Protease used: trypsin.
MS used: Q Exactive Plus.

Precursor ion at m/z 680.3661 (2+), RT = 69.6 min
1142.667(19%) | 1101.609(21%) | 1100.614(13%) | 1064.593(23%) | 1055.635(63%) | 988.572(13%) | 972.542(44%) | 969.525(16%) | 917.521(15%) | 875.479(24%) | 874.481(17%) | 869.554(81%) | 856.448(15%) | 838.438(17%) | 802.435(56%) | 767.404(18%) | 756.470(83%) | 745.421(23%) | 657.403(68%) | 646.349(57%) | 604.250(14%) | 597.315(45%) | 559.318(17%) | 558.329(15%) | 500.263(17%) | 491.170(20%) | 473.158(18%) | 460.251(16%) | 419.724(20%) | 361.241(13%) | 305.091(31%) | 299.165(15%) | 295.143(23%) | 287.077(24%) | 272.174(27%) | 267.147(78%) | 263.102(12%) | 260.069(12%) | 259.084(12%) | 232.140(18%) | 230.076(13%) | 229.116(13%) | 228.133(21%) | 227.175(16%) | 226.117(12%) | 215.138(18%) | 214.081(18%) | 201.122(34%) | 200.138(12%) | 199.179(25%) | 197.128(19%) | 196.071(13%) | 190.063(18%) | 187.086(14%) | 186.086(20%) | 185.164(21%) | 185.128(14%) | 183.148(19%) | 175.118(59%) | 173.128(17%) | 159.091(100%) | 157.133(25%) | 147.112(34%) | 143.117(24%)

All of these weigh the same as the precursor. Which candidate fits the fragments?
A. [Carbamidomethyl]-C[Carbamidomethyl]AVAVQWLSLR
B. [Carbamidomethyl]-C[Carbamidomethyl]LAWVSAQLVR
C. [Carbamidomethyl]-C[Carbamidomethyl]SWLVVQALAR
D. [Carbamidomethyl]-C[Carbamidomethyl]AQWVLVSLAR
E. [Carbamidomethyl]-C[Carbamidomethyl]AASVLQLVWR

C, [Carbamidomethyl]-C[Carbamidomethyl]SWLVVQALAR. The b and y ions that match come to 2 for A, 2 for B, 10 for C, 2 for D and 2 for E.

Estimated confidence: 90%
Peaks accounted for: 159.09: immonium W | 756.47: y_7 | 869.55: y_8 | 657.40: y_6 | 1055.64: y_9 | 175.12: y_1 | 305.09: b_2 | 287.08: b_2-H2O | 491.17: b_3 | 1142.67: y_10 | 473.16: b_3-H2O | 190.06: a_1 | 558.33: y_5 | 604.25: b_4